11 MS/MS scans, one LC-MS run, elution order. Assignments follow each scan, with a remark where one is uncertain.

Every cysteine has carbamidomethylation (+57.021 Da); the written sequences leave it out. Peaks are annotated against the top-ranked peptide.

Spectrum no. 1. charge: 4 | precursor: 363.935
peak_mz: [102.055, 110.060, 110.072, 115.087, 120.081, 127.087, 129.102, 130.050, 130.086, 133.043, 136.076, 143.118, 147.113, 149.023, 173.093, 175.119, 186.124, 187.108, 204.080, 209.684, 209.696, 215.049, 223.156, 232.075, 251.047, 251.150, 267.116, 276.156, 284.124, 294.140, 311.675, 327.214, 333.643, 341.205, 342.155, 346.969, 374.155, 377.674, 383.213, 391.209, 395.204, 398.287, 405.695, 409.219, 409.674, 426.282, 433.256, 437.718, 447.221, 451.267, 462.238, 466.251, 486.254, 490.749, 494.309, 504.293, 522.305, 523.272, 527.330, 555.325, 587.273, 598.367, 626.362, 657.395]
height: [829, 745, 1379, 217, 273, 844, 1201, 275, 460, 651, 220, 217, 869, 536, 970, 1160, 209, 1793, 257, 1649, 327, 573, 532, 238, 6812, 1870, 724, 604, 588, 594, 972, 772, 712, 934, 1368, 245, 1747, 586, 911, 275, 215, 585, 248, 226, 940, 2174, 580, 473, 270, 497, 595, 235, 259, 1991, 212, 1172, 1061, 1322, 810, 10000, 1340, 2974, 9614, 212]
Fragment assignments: 110.072 = immonium H | 133.043 = immonium C(cam) | 175.119 = y1 | 223.156 = a2 | 251.150 = b2 | 294.140 = y5^2 | 342.155 = y6-64^2 | 374.155 = y6^2 | 377.674 = y7-64^2 | 383.213 = y3 | 409.674 = y7^2 | 433.256 = b4-18 | 447.221 = y12^3 | 451.267 = b4 | 462.238 = b9^2 | 466.251 = y4-64 | 494.309 = a5 | 504.293 = b5-18 | 522.305 = b5 | 523.272 = y5-64 | 587.273 = y5
Peptide: LHISALACGM(+15.99)AHR (prob. 50%) / LHLSALACGM(+15.99)AHR (prob. 50%)
These differ only by I and L, which have the same mass.

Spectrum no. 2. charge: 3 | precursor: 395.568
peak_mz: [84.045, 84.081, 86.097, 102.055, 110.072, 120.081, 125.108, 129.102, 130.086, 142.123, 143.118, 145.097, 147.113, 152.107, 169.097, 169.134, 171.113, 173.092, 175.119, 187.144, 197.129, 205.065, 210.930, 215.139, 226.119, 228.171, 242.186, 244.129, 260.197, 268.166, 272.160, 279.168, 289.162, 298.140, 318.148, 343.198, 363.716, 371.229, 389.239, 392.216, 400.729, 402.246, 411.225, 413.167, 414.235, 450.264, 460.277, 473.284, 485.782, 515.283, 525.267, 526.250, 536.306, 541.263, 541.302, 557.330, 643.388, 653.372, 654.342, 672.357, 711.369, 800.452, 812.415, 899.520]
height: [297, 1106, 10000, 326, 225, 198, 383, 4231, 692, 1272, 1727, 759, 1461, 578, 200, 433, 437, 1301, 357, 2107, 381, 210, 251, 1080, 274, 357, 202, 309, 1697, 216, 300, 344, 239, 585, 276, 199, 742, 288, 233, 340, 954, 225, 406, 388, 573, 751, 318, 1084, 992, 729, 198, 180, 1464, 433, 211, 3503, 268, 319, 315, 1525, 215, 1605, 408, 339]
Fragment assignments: 84.045 = immonium E-18 | 84.081 = immonium K-17 | 86.097 = immonium L/I | 102.055 = immonium E | 129.102 = y1-18 | 130.086 = y1-17 | 143.118 = internal-AV-28 | 145.097 = internal-TA-28 | 147.113 = y1 | 169.097 = internal-PA | 171.113 = internal-AV | 173.092 = internal-TA | 187.144 = a2 | 197.129 = b2-18 | 215.139 = b2 | 228.171 = internal-VK | 242.186 = y2-18 | 244.129 = internal-KD | 260.197 = y2 | 268.166 = b3-18 | 272.160 = internal-TAV | 279.168 = y5^2 | 298.140 = internal-PAE | 343.198 = internal-VKD | 371.229 = y3-18 | 389.239 = y3 | 392.216 = y7-17^2 | 400.729 = y7^2 | 411.225 = internal-PAEL | 413.167 = internal-DPAE | 414.235 = internal-AVKD | 450.264 = y8^2 | 460.277 = y4 | 485.782 = y9^2 | 536.306 = y10^2 | 557.330 = y5 | 654.342 = y6-18 | 672.357 = y6 | 800.452 = y7 | 899.520 = y8
Peptide: LTAVKDPAELK (prob. 99%)

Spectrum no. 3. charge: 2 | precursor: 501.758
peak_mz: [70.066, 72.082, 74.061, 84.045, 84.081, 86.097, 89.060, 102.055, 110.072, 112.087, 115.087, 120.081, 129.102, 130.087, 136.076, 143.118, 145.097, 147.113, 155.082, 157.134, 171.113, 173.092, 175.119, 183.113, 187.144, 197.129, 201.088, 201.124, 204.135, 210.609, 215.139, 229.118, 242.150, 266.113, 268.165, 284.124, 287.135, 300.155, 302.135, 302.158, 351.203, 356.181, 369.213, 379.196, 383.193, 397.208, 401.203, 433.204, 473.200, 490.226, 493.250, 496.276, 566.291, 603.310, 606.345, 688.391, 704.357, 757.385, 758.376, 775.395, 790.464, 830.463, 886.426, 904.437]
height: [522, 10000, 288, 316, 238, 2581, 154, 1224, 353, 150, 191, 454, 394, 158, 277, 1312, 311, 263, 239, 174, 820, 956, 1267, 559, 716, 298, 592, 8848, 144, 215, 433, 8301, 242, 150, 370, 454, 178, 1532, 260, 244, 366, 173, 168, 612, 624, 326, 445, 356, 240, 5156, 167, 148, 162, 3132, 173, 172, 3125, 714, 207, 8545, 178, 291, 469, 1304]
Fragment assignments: 84.045 = immonium E-18 | 84.081 = immonium K-17 | 86.097 = immonium L/I | 102.055 = immonium E | 129.102 = y1-18 | 130.087 = y1-17 | 147.113 = y1 | 173.092 = a2 | 201.088 = b2 | 204.135 = y2 | 302.135 = y3-17 | 493.250 = prec-17^2
Peptide: AELALDADGK (prob. 90%)

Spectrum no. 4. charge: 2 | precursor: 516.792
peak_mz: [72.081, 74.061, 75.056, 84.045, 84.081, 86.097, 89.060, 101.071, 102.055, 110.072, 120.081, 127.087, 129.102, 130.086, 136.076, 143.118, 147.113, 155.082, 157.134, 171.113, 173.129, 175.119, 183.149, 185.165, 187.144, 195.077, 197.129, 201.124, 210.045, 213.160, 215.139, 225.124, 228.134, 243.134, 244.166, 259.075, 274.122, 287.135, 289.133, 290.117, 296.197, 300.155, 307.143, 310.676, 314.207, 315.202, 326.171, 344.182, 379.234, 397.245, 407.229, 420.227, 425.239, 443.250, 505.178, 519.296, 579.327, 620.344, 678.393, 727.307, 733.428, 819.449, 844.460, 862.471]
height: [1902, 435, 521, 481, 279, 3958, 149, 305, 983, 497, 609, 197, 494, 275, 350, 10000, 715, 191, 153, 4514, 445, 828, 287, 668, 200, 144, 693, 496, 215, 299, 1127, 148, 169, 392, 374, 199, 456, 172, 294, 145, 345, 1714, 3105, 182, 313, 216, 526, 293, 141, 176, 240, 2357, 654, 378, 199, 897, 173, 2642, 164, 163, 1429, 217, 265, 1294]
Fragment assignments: 72.081 = immonium V | 74.061 = immonium T | 84.045 = immonium E-18 | 84.081 = immonium K-17 | 86.097 = immonium L/I | 102.055 = immonium E | 129.102 = y1-18 | 130.086 = y1-17 | 143.118 = a2 | 147.113 = y1 | 171.113 = b2 | 173.129 = internal-TV-28 | 185.165 = internal-VI-28 | 187.144 = internal-IT-28 | 197.129 = internal-IT-18 | 201.124 = internal-TV | 213.160 = internal-VI | 215.139 = internal-IT | 225.124 = internal-IE-18 | 243.134 = internal-IE | 274.122 = internal-IC | 289.133 = y2-18 | 290.117 = y2-17 | 296.197 = internal-ITV-18 | 300.155 = b3 | 307.143 = y2 | 310.676 = y5^2 | 314.207 = internal-ITV | 326.171 = internal-EIT-18 | 344.182 = internal-EIT | 420.227 = y3 | 443.250 = internal-EITV | 519.296 = y4 | 620.344 = y5 | 733.428 = y6 | 844.460 = y7-18 | 862.471 = y7
Peptide: GIEITVICK (prob. 50%) / GIEITVLCK (prob. 50%)
These differ only by I and L, which have the same mass.

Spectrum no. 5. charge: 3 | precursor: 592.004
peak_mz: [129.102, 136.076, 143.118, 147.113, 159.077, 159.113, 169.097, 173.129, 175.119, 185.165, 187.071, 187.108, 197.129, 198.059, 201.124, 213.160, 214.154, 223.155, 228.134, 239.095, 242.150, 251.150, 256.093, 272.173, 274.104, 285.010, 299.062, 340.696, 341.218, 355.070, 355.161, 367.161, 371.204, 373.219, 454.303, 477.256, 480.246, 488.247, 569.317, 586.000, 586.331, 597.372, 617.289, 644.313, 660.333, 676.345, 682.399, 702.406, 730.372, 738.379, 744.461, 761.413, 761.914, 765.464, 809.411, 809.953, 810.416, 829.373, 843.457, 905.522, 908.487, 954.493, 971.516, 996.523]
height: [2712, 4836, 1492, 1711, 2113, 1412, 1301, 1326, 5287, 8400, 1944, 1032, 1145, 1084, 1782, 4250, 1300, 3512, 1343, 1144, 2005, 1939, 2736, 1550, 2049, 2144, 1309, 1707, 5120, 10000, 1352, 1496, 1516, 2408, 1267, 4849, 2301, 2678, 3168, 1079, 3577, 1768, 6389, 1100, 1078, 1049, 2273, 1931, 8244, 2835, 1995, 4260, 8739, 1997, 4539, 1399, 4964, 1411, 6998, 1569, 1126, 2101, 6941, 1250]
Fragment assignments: 136.076 = immonium Y | 175.119 = y1 | 340.696 = y5^2 | 371.204 = b3 | 477.256 = y3-17 | 586.000 = prec-18^3 | 586.331 = prec-17^3 | 597.372 = b5 | 702.406 = y12^2 | 765.464 = b7
Peptide: RVDLLPAISESVYRR (prob. 90%)
Another precursor seems to contribute: DASVASFSLER (2+), giving 187.071 = b2 | 274.104 = b3 | 738.379 = y6 | 809.411 = y7 | 908.487 = y8

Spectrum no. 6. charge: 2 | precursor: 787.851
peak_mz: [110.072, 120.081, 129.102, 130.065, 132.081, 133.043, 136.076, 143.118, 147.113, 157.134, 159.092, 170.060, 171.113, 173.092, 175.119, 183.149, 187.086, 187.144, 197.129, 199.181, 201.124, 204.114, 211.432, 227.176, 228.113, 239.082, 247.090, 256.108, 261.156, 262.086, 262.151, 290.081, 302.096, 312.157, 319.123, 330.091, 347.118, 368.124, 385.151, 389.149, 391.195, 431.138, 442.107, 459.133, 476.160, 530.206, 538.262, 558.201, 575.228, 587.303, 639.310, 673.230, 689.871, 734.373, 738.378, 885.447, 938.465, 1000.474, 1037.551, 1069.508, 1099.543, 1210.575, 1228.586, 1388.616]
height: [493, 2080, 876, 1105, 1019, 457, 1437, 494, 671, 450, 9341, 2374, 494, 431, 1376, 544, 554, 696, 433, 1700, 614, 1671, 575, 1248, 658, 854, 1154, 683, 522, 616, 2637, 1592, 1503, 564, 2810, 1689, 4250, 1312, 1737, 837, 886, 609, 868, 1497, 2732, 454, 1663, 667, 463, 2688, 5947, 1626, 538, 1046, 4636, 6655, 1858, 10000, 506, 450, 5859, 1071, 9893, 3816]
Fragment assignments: 120.081 = immonium F | 133.043 = immonium C(cam) | 159.092 = immonium W | 175.119 = y1 | 201.124 = internal-VT | 262.086 = internal-CE-28 | 262.151 = y2 | 290.081 = internal-CE | 319.123 = a2 | 347.118 = b2 | 389.149 = internal-CEV | 391.195 = y3 | 476.160 = b3 | 538.262 = y4 | 575.228 = b4 | 639.310 = y5 | 738.378 = y6 | 885.447 = y7 | 1000.474 = y8 | 1099.543 = y9 | 1210.575 = y10-18 | 1228.586 = y10 | 1388.616 = y11
Peptide: WCEVDFVTFESR (prob. 99%)

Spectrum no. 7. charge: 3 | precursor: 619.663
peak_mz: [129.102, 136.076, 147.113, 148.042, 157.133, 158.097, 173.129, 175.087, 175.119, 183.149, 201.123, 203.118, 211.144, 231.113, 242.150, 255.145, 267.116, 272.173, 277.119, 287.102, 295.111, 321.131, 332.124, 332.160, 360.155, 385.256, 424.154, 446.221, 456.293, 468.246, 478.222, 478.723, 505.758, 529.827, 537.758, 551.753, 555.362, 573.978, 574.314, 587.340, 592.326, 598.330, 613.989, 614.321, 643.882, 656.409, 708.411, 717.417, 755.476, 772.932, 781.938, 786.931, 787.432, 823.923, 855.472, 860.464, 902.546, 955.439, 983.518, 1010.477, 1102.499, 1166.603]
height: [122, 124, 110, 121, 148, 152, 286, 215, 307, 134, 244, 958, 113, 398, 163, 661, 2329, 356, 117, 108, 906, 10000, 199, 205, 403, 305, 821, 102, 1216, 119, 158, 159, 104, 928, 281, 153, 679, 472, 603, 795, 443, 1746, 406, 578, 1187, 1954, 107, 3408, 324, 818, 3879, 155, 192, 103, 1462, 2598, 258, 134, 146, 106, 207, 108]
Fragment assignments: 173.129 = internal-VT-28 | 175.119 = y1 | 183.149 = internal-LP-28 | 201.123 = internal-VT | 211.144 = internal-LP | 231.113 = b2-64 | 255.145 = y2-17 | 267.116 = a2 | 272.173 = y2 | 277.119 = internal-FE | 295.111 = b2 | 360.155 = b3-64 | 385.256 = y3 | 424.154 = b3 | 456.293 = y4 | 478.222 = b7^2 | 478.723 = b7^2 13C | 529.827 = y9^2 | 551.753 = b8^2 | 555.362 = y5 | 587.340 = y10^2 | 598.330 = prec-64^3 | 613.989 = prec-17^3 | 614.321 = prec-17^3 13C | 643.882 = y11^2 | 656.409 = y6 | 708.411 = y12-18^2 | 717.417 = y12^2 | 755.476 = y7 | 772.932 = y13-18^2 | 781.938 = y13^2 | 855.472 = y14^2 | 902.546 = y8 | 955.439 = b7 | 1102.499 = b8
Peptide: M(+15.99)FEFLDRFVTVALPR (prob. 99%)

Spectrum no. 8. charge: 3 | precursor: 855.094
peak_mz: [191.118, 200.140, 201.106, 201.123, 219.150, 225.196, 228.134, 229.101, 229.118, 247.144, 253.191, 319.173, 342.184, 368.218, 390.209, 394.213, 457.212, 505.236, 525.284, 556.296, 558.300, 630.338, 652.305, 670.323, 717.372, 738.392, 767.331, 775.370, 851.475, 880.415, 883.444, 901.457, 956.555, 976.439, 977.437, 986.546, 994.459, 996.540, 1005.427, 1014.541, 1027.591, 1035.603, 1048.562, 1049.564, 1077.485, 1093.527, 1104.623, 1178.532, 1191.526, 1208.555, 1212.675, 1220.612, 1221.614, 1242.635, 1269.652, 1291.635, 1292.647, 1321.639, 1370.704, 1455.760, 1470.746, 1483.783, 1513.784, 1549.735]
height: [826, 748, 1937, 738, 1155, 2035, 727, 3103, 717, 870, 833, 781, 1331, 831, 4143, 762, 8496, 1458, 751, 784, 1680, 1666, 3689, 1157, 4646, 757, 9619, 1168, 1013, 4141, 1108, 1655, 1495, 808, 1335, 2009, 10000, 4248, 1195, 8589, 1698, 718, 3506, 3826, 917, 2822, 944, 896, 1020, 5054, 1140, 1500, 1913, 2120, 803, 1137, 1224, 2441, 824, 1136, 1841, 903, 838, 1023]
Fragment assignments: 200.140 = internal-NI-28 | 201.106 = internal-PM-28 | 201.123 = internal-SI | 219.150 = a2 | 228.134 = internal-NI | 229.101 = internal-PM | 229.118 = internal-LD | 247.144 = b2 | 319.173 = y3 | 342.184 = internal-IPM | 390.209 = y4 | 394.213 = b3 | 457.212 = internal-PMLD | 505.236 = y5 | 556.296 = b10^2 | 630.338 = b5 | 652.305 = y6 | 670.323 = internal-PMLDVN | 717.372 = b6 | 767.331 = y7 | 775.370 = y14^2 | 880.415 = y8 | 883.444 = b8-18 | 901.457 = b8 | 977.437 = y9-17 | 986.546 = a9 | 994.459 = y9 | 996.540 = b9-18 | 1014.541 = b9 | 1093.527 = y10 | 1191.526 = y11-17 | 1208.555 = y11 | 1242.635 = b11 | 1321.639 = y12 | 1470.746 = b13 | 1549.735 = y14
Peptide: VFFVHSPSIPMLDVNIDFDAGSR (prob. 99%)

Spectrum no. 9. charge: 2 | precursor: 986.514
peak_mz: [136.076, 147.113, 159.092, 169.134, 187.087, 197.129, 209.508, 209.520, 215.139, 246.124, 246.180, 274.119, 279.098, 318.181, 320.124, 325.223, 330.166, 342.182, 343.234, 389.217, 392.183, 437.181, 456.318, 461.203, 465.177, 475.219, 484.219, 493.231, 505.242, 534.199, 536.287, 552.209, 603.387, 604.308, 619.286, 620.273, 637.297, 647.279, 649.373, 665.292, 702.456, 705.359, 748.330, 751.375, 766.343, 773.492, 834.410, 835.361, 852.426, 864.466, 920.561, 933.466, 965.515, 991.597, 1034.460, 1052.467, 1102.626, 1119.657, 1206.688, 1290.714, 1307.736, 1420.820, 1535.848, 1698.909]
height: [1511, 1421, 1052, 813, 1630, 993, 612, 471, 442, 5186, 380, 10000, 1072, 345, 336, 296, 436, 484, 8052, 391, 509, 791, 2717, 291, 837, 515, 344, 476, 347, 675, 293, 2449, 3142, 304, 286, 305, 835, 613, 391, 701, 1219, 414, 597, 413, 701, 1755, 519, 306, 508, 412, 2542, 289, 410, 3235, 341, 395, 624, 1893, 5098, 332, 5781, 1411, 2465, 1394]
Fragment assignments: 136.076 = immonium Y | 147.113 = y1 | 159.092 = immonium W | 169.134 = internal-PV-28 | 197.129 = internal-PV | 215.139 = internal-LT | 246.124 = a2 | 246.180 = y2 | 274.119 = b2 | 279.098 = internal-YD | 318.181 = internal-FAV | 325.223 = y3-18 | 330.166 = internal-DLT | 343.234 = y3 | 389.217 = internal-AFAV | 392.183 = internal-YDL | 437.181 = b3 | 456.318 = y4 | 465.177 = internal-WYD | 493.231 = internal-YDLT | 534.199 = b4-18 | 552.209 = b4 | 603.387 = y5 | 637.297 = a5 | 647.279 = b5-18 | 665.292 = b5 | 702.456 = y6 | 748.330 = b6-18 | 766.343 = b6 | 773.492 = y7 | 835.361 = b7-18 | 920.561 = y8 | 991.597 = y9 | 1034.460 = b9-18 | 1052.467 = b9 | 1102.626 = y10-17 | 1119.657 = y10 | 1206.688 = y11 | 1290.714 = y12-17 | 1307.736 = y12 | 1420.820 = y13 | 1535.848 = y14 | 1698.909 = y15
Peptide: SWYDLTSQAFAVFLPVK (prob. 99%)

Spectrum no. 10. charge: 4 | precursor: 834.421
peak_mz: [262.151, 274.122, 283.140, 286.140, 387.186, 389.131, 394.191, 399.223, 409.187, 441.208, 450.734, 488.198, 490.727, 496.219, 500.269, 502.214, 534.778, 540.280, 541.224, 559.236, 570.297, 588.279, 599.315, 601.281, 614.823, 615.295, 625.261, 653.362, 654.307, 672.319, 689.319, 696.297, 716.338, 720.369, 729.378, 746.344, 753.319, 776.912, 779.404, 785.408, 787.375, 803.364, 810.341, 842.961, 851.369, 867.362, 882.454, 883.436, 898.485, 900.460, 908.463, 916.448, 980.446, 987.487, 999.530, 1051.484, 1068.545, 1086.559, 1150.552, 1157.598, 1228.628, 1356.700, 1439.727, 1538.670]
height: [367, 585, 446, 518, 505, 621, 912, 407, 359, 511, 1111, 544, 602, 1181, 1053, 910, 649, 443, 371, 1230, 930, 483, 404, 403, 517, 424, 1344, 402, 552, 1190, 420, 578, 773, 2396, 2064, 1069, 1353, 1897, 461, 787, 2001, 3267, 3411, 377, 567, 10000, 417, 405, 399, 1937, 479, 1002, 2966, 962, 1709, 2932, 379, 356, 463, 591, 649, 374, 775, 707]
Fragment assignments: 262.151 = y2 | 274.122 = b2 | 286.140 = internal-LGD | 387.186 = internal-LGDT | 389.131 = internal-GDTD | 399.223 = internal-LLGD | 409.187 = y3 | 490.727 = y10^2 | 496.219 = y4 | 588.279 = b6 | 625.261 = y5 | 689.319 = y7-64 | 696.297 = y6 | 716.338 = b7 | 746.344 = y8-64 | 753.319 = y7 | 787.375 = b8 | 803.364 = y9-64 | 810.341 = y8 | 867.362 = y9 | 882.454 = b9-18 | 883.436 = b9-17 | 900.460 = b9 | 916.448 = y10-64 | 980.446 = y10 | 987.487 = y11-64 | 999.530 = b10 | 1051.484 = y11 | 1068.545 = b11-18 | 1086.559 = b11 | 1150.552 = y12 | 1157.598 = b12 | 1228.628 = b13 | 1356.700 = b14 | 1439.727 = b15-18 | 1538.670 = y16
Peptide: LCGSGLQAIVSAAQTILLGDTDVAIGGGAESM(+15.99)SR (prob. 99%)

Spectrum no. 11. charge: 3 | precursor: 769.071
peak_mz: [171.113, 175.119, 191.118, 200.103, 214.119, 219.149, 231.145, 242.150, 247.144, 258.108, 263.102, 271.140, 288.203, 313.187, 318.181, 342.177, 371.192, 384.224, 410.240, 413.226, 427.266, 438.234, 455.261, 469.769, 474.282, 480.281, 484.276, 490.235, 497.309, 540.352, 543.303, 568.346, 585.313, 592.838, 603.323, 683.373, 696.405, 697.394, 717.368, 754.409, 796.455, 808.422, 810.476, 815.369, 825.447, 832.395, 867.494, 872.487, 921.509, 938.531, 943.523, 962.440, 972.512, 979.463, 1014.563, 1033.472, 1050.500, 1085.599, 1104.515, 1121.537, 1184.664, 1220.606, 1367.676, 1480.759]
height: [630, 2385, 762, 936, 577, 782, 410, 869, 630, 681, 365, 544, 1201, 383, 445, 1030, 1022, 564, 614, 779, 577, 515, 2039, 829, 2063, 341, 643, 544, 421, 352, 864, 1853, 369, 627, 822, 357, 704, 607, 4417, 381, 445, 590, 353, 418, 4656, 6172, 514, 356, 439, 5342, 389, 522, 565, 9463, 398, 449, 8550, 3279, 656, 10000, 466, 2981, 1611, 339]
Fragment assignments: 171.113 = internal-VA | 175.119 = y1 | 200.103 = internal-AQ | 214.119 = b3 | 219.149 = internal-FV-28 | 242.150 = internal-QL | 247.144 = internal-FV | 258.108 = internal-QE | 263.102 = internal-FD | 271.140 = internal-AAQ | 288.203 = y2 | 313.187 = internal-AQL | 318.181 = internal-FVA | 342.177 = b4 | 371.192 = internal-IQE | 384.224 = internal-AAQL | 427.266 = a5 | 438.234 = b5-17 | 455.261 = b5 | 474.282 = y3 | 484.276 = internal-LIQE | 490.235 = y7^2 | 540.352 = a6 | 568.346 = b6 | 585.313 = y4-18 | 603.323 = y4 | 696.405 = b7 | 717.368 = y5 | 808.422 = b8-17 | 815.369 = y6-17 | 825.447 = b8 | 832.395 = y6 | 921.509 = b9-17 | 938.531 = b9 | 962.440 = y7-17 | 979.463 = y7 | 1033.472 = y8-17 | 1050.500 = y8 | 1085.599 = b10 | 1104.515 = y9-17 | 1121.537 = y9 | 1184.664 = b11 | 1220.606 = y10 | 1367.676 = y11 | 1480.759 = y12
Peptide: AAAQLIQELFVAAFDNEWLR (prob. 99%)

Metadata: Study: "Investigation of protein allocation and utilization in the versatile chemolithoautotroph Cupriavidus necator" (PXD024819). Species: Cupriavidus necator H16. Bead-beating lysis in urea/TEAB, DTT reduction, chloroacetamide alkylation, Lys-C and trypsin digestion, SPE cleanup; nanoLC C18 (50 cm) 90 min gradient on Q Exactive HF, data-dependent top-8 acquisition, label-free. Sample details: strain: H16 (DSM 428); genome: GCA_000009285.2; material: whole cells; setting: chemostat steady state; medium: minimal medium, ammonium limitation (fructose carbon source); dilution rate: 0.25 per hour. The digestion used trypsin. Fragmentation: HCD; instrument: Q Exactive HF.